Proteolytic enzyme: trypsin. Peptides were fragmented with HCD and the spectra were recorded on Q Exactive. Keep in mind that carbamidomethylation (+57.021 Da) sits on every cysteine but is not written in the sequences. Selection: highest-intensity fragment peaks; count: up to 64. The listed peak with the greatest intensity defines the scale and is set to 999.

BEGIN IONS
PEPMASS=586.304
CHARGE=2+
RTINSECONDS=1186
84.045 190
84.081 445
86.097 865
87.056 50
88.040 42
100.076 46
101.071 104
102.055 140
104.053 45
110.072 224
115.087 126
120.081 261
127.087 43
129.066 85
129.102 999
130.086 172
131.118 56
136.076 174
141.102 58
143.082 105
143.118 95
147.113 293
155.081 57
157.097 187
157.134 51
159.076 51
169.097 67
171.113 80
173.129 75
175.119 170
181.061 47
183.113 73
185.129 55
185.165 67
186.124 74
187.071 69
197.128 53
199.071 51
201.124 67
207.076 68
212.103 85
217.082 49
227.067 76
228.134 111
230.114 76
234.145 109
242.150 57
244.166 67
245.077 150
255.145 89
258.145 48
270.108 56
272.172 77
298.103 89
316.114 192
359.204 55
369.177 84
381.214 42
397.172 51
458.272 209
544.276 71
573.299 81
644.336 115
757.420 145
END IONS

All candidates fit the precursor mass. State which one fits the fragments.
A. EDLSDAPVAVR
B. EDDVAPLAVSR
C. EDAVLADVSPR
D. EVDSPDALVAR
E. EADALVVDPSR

Answer: C
How many b and y ions does each candidate match? 2 for A, 2 for B, 9 for C, 1 for D and 4 for E.

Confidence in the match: 99%
Assignments:
- y(1), 175.119
- y(2), 272.172
- y(3), 359.204
- y(4), 458.272
- y(5), 573.299
- y(6), 644.336
- y(7), 757.420
- b(2), 245.077
- b(3), 316.114
- y(2)-NH3, 255.145
- b(2)-H2O, 227.067
- b(3)-H2O, 298.103
- b(4)-H2O, 397.172
- a(1), 102.055
- a(2), 217.082
- imm. E-H2O, 84.045
- imm. L/I, 86.097
- imm. D, 88.040